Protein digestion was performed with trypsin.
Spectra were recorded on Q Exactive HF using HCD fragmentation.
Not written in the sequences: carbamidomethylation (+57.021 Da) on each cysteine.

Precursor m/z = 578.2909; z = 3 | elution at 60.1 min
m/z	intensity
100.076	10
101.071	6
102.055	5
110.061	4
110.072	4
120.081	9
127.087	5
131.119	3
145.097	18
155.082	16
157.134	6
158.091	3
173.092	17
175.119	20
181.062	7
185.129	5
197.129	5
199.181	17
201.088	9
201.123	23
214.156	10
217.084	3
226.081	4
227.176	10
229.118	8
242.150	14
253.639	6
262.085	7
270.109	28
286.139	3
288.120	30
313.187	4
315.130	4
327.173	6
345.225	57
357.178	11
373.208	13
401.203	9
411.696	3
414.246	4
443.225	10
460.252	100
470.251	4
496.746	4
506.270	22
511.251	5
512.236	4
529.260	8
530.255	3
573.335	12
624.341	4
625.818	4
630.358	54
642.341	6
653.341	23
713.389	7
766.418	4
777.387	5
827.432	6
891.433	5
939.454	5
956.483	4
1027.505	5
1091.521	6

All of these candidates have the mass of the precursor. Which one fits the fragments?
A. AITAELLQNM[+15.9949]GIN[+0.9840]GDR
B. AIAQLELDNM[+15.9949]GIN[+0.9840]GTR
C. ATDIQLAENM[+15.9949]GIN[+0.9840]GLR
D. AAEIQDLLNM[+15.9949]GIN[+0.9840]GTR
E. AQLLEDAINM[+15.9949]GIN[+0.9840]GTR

Result: C, ATDIQLAENM[+15.9949]GIN[+0.9840]GLR.

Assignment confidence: 99%
Fragment ions:
* 175.119 = y1
* 345.225 = y3
* 460.252 = y4
* 573.335 = y5
* 630.358 = y6
* 777.387 = y7
* 891.433 = y8
* 1091.521 = y10
* 173.092 = b2
* 288.120 = b3
* 401.203 = b4
* 529.260 = b5
* 642.341 = b6
* 713.389 = b7
* 956.483 = b9
* 158.091 = y1-NH3
* 443.225 = y4-NH3
* 827.432 = y8-CH4SO
* 155.082 = b2-H2O
* 270.109 = b3-H2O
* 511.251 = b5-H2O
* 512.236 = b5-NH3
* 624.341 = b6-H2O
* 939.454 = b9-NH3
* 145.097 = a2
* 373.208 = a4
* 157.134 = int LA-CO
* 185.129 = int LA
* 201.088 = int AE
* 201.123 = int DI-CO
* 214.156 = int IQ-CO
* 217.084 = int TD
* 229.118 = int DI
* 242.150 = int IQ
* 262.085 = int NM[+15.9949]
* 286.139 = int GIN[+0.9840]
* 313.187 = int QLA
* 315.130 = int AEN
* 357.178 = int DIQ
* 101.071 = immonium Q
* 102.055 = immonium E